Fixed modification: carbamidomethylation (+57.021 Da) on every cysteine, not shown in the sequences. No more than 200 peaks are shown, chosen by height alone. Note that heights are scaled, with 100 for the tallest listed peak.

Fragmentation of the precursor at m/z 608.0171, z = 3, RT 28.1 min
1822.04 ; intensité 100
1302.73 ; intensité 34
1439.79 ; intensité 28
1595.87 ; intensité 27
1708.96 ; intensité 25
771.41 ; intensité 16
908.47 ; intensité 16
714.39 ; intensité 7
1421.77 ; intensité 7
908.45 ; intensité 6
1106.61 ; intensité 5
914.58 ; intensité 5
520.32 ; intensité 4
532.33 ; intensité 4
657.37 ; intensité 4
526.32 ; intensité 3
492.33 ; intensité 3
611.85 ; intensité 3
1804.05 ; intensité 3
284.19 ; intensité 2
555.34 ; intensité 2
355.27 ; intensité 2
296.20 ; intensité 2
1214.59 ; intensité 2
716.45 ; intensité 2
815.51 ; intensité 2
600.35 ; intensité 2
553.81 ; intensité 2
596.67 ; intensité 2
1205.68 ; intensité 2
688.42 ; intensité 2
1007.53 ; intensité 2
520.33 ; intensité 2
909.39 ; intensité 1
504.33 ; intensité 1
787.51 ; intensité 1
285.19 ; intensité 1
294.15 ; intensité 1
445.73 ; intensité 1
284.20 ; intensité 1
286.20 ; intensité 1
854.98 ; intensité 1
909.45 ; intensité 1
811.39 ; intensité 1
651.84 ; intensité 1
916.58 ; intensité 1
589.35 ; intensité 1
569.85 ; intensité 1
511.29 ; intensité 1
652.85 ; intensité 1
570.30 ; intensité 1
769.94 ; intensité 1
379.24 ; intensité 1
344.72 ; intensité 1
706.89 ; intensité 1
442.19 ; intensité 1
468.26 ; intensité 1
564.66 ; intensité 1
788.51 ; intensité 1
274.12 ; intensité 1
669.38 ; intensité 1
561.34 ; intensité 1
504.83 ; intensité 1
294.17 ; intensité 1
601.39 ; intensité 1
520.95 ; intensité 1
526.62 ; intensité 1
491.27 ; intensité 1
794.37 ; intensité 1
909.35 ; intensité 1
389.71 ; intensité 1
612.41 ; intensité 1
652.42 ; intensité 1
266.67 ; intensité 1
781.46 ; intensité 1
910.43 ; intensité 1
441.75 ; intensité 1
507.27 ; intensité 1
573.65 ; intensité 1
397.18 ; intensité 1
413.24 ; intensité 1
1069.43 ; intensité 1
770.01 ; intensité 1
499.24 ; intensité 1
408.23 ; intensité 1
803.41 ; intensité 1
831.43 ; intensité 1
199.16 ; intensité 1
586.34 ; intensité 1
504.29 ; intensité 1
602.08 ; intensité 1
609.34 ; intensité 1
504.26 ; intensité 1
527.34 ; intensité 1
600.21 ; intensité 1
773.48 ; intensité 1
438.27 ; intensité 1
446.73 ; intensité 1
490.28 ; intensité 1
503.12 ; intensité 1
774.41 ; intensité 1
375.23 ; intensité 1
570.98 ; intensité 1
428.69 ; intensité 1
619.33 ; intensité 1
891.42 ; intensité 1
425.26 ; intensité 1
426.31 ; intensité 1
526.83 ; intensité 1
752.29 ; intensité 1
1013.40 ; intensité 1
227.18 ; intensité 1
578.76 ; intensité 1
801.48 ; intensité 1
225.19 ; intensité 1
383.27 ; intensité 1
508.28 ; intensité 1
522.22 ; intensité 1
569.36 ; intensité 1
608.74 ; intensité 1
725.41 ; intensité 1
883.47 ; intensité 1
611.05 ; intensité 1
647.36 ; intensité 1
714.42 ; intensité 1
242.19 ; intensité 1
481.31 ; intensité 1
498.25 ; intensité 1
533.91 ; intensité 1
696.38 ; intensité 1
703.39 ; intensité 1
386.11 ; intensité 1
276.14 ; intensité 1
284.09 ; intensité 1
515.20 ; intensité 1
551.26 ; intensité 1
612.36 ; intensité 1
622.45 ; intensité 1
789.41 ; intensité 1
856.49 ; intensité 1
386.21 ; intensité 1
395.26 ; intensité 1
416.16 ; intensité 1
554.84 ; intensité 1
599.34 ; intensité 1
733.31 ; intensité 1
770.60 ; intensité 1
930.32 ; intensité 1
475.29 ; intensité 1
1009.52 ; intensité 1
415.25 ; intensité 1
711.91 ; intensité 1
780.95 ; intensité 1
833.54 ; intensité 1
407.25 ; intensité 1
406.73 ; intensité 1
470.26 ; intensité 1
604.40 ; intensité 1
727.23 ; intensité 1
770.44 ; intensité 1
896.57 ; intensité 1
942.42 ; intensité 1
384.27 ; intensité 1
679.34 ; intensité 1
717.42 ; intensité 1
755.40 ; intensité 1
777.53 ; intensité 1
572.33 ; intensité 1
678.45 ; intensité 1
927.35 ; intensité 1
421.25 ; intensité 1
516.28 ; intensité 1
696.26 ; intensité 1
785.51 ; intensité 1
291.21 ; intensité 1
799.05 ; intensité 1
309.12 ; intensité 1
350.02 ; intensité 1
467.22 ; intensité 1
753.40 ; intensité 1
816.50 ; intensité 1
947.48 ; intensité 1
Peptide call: LLGVHPVVVHGGGPQISR
Assignment confidence: 99%
Mods: none
Molecular formula: C82H136N26O21
Precursor mass error: -4.3 ppm
Share of listed intensity explained: 75%
Bonds covered: 15 of 17
From protein: Acetylglutamate kinase (argB, B8GYF5)
Protein positions: 58-75
Observed mass: 1821.029 Da
Matched peaks: b2 227.18, b3 284.19, int(GVH) 294.15, int(PVV) 296.20, a4 355.27, y3 375.23, b4 383.27, y8(2+) 386.21, int(PVVV) 395.26, y9-H2O(2+) 445.73, a5 492.33, y10(2+) 504.26, b5 520.33, b10(2+) 526.32, int(PVVVH) 532.33, y11(2+) 553.81, b11(2+) 554.84, y5 600.35, b13(2+) 611.85, y6 657.37, y7-H2O 696.38, y7 714.39, b7 716.45, y8-H2O 753.40, y15(2+) 769.94, y15(2+)+i 770.44, y8 771.41, b16(2+) 780.95, b8 815.51, y17(2+) 854.98, b9-H2O 896.57, y9 908.47, b9 914.58, y10 1007.53, y11 1106.61, y12 1205.68, y13 1302.73, y14-H2O 1421.77, y14 1439.79, y16 1595.87, y17 1708.96, precursor 1822.04

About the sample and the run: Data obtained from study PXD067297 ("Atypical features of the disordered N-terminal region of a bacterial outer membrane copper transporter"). The sample material stems from Caulobacter vibrioides NA1000. Sample conditions: strain: NA1000; medium: PYE. Enzymatic digestion was performed using trypsin. Instrument = timsTOF Pro.